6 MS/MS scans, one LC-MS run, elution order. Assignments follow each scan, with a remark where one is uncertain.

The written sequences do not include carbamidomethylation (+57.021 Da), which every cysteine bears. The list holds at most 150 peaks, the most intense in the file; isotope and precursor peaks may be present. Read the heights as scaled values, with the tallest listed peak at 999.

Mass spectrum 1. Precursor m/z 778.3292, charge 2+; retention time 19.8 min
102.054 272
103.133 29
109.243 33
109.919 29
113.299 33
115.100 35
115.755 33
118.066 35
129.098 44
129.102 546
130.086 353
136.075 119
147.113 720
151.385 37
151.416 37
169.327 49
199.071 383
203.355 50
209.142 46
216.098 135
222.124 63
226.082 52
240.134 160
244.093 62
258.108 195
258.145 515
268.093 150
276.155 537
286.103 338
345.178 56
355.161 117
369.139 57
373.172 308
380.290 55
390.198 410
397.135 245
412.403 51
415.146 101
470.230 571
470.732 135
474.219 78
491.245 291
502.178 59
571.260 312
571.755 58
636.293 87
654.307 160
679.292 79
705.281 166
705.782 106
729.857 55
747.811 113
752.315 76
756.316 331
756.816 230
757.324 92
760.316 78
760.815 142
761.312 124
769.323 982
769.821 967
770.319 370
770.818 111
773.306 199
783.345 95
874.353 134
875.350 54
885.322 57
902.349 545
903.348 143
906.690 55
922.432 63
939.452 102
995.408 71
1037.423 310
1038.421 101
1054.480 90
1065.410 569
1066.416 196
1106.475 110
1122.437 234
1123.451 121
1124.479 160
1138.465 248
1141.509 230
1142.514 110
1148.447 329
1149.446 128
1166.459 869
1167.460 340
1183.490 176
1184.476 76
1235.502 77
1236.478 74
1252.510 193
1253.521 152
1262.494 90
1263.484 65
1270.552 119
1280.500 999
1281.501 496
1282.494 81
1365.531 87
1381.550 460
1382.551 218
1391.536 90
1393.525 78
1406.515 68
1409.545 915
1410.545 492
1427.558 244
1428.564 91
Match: TN(-17.03)SESDREYTNEK 0.75
Explained peaks:
  1280.500 b11
  769.323 prec-H2O++
  769.821 prec-H2O++ isotope
  1409.545 b12
  1166.459 b10
  147.113 y1
  470.230 y7++
  1065.410 b9
  129.102 y1-H2O
  902.349 b8
  276.155 y2
  258.145 y2-H2O
  1281.501 b11 isotope
  1410.545 b12 isotope
  1381.550 a12
  390.198 y3
  199.071 b2
  770.319 prec-H2O++ 2nd isotope
  130.086 y1-NH3
  1167.460 b10 isotope
  286.103 b3
  1148.447 b10-H2O
  571.260 y9++
  1037.423 a9
  373.172 y3-NH3
  491.245 y4
  102.054 imm. E
  1138.465 a10
  397.135 b4-H2O
  1141.509 y9
  1382.551 a12 isotope
  773.306 b7
  1066.416 b9 isotope
  258.108 a3
  1252.510 a11
  705.281 b12++
  1124.479 y9-NH3
  654.307 y5
  1253.521 a11 isotope
  268.093 b3-H2O
  903.348 b8 isotope
  216.098 int TN
  470.732 y7++ isotope
  874.353 a8
  1149.446 b10-H2O isotope
  136.075 imm. Y
  1270.552 y10
  770.818 prec-H2O++ 3rd isotope
  1142.514 y9 isotope
  705.782 b12++ isotope
  939.452 y7
  415.146 b4
  1038.421 a9 isotope
  783.345 y6
  1054.480 y8
  1391.536 b12-H2O
  1262.494 b11-H2O
  636.293 y5-H2O
  1282.494 b11 2nd isotope
  679.292 y11++
  474.219 y4-NH3
  922.432 y7-NH3
  244.093 int NE
  502.178 b5
  885.322 b8-NH3
  875.350 a8 isotope
  226.082 int NE-H2O

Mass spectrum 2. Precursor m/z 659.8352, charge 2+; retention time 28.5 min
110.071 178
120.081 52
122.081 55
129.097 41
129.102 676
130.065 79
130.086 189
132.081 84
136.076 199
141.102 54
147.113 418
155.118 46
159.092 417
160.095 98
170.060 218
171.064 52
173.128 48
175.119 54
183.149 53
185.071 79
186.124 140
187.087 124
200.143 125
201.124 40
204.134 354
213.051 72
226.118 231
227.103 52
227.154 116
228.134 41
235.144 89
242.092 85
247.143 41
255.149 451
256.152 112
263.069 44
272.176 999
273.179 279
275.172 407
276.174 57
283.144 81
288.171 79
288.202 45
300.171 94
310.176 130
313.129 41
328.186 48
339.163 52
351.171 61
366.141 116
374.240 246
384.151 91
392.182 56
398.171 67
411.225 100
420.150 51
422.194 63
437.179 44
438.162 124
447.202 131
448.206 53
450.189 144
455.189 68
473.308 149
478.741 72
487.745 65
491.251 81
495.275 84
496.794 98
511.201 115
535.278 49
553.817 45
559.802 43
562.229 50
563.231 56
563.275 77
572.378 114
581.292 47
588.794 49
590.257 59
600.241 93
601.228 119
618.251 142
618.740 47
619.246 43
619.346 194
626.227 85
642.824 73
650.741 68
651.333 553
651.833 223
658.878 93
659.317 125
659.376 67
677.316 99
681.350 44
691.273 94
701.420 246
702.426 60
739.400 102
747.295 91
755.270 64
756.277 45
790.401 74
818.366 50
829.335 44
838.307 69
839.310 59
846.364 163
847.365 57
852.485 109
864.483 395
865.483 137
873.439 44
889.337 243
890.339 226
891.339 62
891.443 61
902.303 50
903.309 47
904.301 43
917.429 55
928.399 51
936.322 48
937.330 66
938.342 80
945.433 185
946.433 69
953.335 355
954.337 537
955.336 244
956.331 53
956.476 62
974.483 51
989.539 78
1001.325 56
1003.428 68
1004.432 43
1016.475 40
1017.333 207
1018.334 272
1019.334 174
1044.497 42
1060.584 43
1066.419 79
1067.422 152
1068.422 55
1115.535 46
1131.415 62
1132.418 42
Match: DN(-17.03)NKYEVVVAGK 0.50 / DNN(-17.03)KYEVVVAGK 0.25
Localization is not certain.
Explained peaks (top candidate):
  129.102 y1-H2O
  147.113 y1
  275.172 y3
  864.483 y8
  204.134 y2
  374.240 y4
  701.420 y7
  136.076 imm. Y
  130.086 y1-NH3
  945.433 b8
  846.364 b7
  473.308 y5
  618.251 b5
  186.124 y2-H2O
  865.483 y8 isotope
  310.176 int EVV-H2O
  438.162 b4-NH3
  601.228 b5-NH3
  572.378 y6
  496.794 y9++
  600.241 b5-H2O
  747.295 b6
  491.251 int YEVV
  213.051 b2
  946.433 b8 isotope
  455.189 b4
  702.426 y7 isotope
  590.257 a5
  276.174 y3 isotope
  847.365 b7 isotope
  392.182 int YEV
  928.399 b8-NH3
  818.366 a7
  328.186 int EVV
  1115.535 b10
  553.817 y10++
  437.179 b4-H2O
  829.335 b7-NH3
  1044.497 b9
  228.134 int VAG

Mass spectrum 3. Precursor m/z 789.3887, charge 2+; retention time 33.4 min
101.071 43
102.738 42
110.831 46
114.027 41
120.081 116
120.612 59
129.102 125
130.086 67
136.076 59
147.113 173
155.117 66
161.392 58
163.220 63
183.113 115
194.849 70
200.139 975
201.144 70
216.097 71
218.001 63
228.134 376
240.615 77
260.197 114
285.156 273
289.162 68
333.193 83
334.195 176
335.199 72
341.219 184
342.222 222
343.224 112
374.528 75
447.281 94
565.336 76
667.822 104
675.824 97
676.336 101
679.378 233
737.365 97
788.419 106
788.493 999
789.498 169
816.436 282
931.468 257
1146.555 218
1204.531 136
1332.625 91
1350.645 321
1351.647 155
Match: NIGFSQN(+0.98)HNASFLK 0.98
Theoretical neutral mass: 1576.7634 Da | Intensity explained: 54%
Explained peaks:
  200.139 a2
  228.134 b2
  1350.645 y12
  816.436 y7
  285.156 b3
  931.468 y8
  679.378 y6
  1146.555 y10
  147.113 y1
  1351.647 y12 isotope
  129.102 y1-H2O
  120.081 imm. F
  260.197 y2
  675.824 y12++
  1332.625 y12-H2O
  565.336 y5
  216.097 int SQ
  201.144 a2 isotope
  130.086 y1-NH3
  101.071 imm. Q

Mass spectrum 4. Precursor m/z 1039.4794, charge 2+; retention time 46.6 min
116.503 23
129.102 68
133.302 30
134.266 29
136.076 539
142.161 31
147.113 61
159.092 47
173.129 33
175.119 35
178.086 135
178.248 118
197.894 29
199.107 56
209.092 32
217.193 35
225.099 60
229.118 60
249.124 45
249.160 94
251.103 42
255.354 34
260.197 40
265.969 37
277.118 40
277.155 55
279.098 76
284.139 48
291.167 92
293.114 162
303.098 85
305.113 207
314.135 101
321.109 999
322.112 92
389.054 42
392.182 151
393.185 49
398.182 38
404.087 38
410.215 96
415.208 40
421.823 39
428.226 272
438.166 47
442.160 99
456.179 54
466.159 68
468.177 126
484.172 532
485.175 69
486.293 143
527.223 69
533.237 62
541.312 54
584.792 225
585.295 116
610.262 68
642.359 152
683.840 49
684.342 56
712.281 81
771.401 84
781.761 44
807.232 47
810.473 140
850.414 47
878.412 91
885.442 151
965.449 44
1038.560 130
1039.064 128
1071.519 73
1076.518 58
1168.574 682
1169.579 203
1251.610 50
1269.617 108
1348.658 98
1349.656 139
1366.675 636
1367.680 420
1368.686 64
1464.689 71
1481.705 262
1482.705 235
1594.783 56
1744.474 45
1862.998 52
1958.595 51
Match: (+42.01)-YDYIDPTPWNETIHSGK 0.85
Theoretical neutral mass: 2076.9429 Da | Intensity explained: 78%
Explained peaks:
  321.109 b2
  1168.574 y10
  1366.675 y12
  136.076 imm. Y
  484.172 b3
  1367.680 y12 isotope
  428.226 y4
  1481.705 y13
  1482.705 y13 isotope
  584.792 y10++
  1169.579 y10 isotope
  293.114 a2
  642.359 y6
  392.182 int DYI
  885.442 y8
  1349.656 y12-NH3
  178.086 a1
  585.295 y10++ isotope
  1269.617 y11
  314.135 int DPT
  1348.658 y12-H2O
  410.215 y4-H2O
  249.160 int YI-CO
  291.167 y3
  322.112 b2 isotope
  303.098 b2-H2O
  771.401 y7
  712.281 b5
  279.098 int DY
  1071.519 y9
  1464.689 y13-NH3
  485.175 b3 isotope
  527.223 int PWNE
  129.102 y1-H2O
  466.159 b3-H2O
  1368.686 y12 2nd isotope
  147.113 y1
  229.118 int ID
  225.099 int HS
  199.107 int PT
  684.342 y12++ isotope
  1594.783 y14
  277.155 int YI
  541.312 y5
  456.179 a3
  1251.610 y11-H2O
  393.185 int DYI isotope
  683.840 y12++
  284.139 int PW
  159.092 imm. W
  251.103 int DY-CO
  398.182 int PWN

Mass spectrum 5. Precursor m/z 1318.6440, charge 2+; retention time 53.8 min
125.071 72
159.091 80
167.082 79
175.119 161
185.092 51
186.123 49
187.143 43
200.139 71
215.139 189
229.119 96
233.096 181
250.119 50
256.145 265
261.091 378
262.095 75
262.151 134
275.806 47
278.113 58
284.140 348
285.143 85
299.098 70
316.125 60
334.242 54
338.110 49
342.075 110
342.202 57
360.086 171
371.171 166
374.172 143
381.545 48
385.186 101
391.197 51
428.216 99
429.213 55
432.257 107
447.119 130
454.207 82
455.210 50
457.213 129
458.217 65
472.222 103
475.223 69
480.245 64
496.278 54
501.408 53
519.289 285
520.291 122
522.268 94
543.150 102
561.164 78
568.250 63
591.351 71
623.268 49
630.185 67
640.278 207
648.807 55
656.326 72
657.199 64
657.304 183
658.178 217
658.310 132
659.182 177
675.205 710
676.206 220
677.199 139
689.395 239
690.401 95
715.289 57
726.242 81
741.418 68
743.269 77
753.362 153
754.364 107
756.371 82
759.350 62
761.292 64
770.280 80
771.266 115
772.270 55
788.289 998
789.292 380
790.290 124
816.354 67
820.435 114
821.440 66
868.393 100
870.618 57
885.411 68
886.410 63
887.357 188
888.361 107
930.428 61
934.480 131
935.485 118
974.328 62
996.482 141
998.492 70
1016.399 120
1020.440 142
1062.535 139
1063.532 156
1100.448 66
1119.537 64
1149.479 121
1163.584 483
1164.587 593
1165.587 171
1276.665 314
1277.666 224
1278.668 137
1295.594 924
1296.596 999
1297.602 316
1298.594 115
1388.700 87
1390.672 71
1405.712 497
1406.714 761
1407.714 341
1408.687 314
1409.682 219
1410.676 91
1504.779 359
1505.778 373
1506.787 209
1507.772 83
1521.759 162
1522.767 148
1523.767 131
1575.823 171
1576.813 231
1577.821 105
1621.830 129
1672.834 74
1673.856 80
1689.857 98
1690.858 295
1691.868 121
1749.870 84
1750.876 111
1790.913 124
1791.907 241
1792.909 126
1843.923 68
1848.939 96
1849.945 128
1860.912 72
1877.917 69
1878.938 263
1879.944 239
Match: EMITPWSTNAVEITQNMGISGISR selected as M+1 0.80 / EMITPWSTN(+0.98)AVEITQNMGISGISR 0.15
The extra dalton could be deamidation or an isotope peak.
Taxon: Prevotella intermedia
Explained peaks (top candidate):
  1406.714 y13 isotope
  1164.587 y11 isotope
  1405.712 y13
  1163.584 y11
  261.091 b2
  1505.778 y14 isotope
  1504.779 y14
  1407.714 y13 2nd isotope
  1276.665 y12
  1690.858 y16 isotope
  519.289 y5
  1791.907 y17 isotope
  689.395 y7
  1576.813 y15 isotope
  1277.666 y12 isotope
  1506.787 y14 2nd isotope
  657.304 int PWSTNA
  233.096 a2
  1165.587 y11 2nd isotope
  1575.823 y15
  371.171 int PWS
  175.119 y1
  1063.532 y10 isotope
  374.172 b3
  1062.535 y10
  1278.668 y12 2nd isotope
  262.151 y2
  658.310 int PWSTNA isotope
  934.480 y9
  457.213 b4-H2O
  1792.909 y17 2nd isotope
  1790.913 y17
  520.291 y5 isotope
  1691.868 y16 2nd isotope
  935.485 y9 isotope
  820.435 y8
  432.257 y4
  1577.821 y15 2nd isotope
  472.222 int TPWS
  385.186 int TPW
  1689.857 y16
  690.401 y7 isotope
  159.091 imm. W
  262.095 b2 isotope
  1672.834 y16-NH3
  1860.912 y18-NH3
  475.223 b4
  821.440 y8 isotope
  458.217 b4-H2O isotope
  342.202 int VEI

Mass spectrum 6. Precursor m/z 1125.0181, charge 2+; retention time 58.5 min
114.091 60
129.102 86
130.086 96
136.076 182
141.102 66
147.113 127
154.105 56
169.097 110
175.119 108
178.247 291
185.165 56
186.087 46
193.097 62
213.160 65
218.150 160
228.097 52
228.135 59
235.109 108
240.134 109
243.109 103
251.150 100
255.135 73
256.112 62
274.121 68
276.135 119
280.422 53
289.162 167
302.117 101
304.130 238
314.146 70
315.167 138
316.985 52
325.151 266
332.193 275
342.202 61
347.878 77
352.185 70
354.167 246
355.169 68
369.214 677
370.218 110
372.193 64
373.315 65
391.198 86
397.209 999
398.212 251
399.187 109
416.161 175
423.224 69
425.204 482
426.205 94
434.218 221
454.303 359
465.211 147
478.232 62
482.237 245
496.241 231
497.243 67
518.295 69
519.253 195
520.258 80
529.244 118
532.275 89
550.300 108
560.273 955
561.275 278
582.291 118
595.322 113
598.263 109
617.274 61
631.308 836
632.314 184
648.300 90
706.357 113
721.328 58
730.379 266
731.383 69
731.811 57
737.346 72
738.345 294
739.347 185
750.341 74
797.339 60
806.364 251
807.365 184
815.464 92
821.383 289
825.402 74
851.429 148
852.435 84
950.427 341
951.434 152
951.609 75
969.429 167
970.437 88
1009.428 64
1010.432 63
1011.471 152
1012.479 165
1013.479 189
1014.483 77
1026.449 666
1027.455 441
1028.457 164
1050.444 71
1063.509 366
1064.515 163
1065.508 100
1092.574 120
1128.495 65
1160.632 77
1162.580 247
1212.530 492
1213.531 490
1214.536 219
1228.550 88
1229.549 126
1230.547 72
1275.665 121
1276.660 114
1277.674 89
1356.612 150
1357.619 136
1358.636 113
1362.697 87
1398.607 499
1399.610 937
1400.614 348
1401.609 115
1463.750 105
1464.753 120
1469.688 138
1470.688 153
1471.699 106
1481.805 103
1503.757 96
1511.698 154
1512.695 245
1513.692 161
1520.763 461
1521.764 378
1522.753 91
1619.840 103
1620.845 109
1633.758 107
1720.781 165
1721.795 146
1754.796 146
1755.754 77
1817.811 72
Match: (+27.99)-IDPAANQIWWGYGTETENR 0.90
Theoretical neutral mass: 2248.0185 Da | Intensity explained: 34%
Explained peaks:
  397.209 a4
  1026.449 y9
  1398.607 y11
  1212.530 y10
  1213.531 y10 isotope
  425.204 b4
  1027.455 y9 isotope
  738.345 b7
  398.212 a4 isotope
  806.364 y7
  354.167 b3
  1512.695 y12 isotope
  482.237 int PAANQ
  496.241 b5
  1214.536 y10 2nd isotope
  519.253 y4
  739.347 b7 isotope
  807.365 y7 isotope
  136.076 imm. Y
  289.162 y2
  969.429 y8
  1028.457 y9 2nd isotope
  1513.692 y12 2nd isotope
  1511.698 y12
  851.429 b8
  595.322 int PAANQI
  240.134 int PAA
  175.119 y1
  426.205 b4 isotope
  648.300 y5
  970.437 y8 isotope
  852.435 b8 isotope
  520.258 y4 isotope
  314.146 int ANQ
  355.169 b3 isotope
  497.243 b5 isotope
  1009.428 y9-NH3
  1010.432 y9-NH3 isotope
  478.232 b5-H2O
  114.091 a1

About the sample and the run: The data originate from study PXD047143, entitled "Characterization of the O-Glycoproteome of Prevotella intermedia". Sample organism: Prevotella intermedia ATCC 25611 = DSM 20706. Sample conditions: strain: ATCC 25611. The sample was digested using trypsin. For these measurements the instrument was Orbitrap Fusion Lumos.